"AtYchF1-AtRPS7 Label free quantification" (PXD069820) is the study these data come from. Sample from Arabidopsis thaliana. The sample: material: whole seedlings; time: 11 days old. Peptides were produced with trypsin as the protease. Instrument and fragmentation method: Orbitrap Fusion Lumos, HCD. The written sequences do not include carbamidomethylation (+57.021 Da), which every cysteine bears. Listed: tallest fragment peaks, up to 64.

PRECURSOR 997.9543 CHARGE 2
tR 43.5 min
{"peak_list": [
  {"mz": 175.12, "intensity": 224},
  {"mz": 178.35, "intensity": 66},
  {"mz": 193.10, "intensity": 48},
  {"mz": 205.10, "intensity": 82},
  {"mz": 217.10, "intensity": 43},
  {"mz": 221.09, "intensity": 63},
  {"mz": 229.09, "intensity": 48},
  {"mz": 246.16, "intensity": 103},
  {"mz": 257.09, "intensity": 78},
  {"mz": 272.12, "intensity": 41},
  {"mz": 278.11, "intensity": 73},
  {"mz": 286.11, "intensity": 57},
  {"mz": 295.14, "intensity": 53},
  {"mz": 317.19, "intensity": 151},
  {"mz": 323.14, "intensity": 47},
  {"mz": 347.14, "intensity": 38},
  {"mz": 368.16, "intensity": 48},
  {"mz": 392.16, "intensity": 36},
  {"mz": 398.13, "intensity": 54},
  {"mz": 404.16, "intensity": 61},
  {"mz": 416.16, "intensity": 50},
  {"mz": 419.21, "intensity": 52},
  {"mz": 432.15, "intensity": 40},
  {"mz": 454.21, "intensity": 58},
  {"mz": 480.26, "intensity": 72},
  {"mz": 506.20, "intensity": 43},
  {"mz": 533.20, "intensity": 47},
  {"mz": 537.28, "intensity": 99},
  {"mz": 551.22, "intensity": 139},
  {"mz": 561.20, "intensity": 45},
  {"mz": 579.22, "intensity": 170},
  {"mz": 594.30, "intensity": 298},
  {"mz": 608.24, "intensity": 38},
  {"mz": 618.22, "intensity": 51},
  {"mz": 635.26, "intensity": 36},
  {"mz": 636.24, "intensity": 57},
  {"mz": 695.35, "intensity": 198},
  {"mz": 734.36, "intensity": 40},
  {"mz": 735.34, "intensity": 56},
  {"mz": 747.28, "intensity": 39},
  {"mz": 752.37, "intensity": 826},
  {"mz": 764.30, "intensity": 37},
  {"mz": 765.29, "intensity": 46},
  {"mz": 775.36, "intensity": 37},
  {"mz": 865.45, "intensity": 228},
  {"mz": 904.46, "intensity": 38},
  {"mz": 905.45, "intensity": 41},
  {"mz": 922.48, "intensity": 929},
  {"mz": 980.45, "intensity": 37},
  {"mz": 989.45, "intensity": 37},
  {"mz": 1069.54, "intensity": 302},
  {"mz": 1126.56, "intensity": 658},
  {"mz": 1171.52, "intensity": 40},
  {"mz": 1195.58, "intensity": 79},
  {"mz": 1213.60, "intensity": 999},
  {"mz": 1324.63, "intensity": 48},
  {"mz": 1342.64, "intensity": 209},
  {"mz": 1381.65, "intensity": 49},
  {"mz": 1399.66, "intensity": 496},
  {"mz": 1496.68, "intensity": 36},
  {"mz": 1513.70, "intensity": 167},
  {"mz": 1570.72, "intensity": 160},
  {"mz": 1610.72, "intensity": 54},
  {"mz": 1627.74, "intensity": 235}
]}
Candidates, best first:
* FGYGGNGESGFGLGTGGYAAR: confident, 99%
Modifications: none | Calculated monoisotopic mass: 1993.8919 Da | Cleavages seen: 19 of 20 | Precursor neutral mass: 1993.894 Da | Stretches of unproven order: F1-G2
Fragment matches: y1 175.12; internal-GY-CO 193.10; b2 205.10; internal-GY 221.09; internal-GGN 229.09; y2 246.16; internal-GYG 278.11; internal-GGNG 286.11; y3 317.19; b3 368.16; internal-YGGN 392.16; y4 480.26; y5 537.28; b6-NH3 579.22; y6 594.30; b7-H2O 635.26; b7-NH3 636.24; y7 695.35; y8-H2O 734.36; y8-NH3 735.34; y8 752.37; b8-H2O 764.30; y9 865.45; y10-H2O 904.46; y10-NH3 905.45; y10 922.48; y11 1069.54; y12 1126.56; y13-H2O 1195.58; y13 1213.60; y14-H2O 1324.63; y14 1342.64; y15-H2O 1381.65; y15 1399.66; y16-NH3 1496.68; y16 1513.70; y17 1570.72; y18-NH3 1610.72; y18 1627.74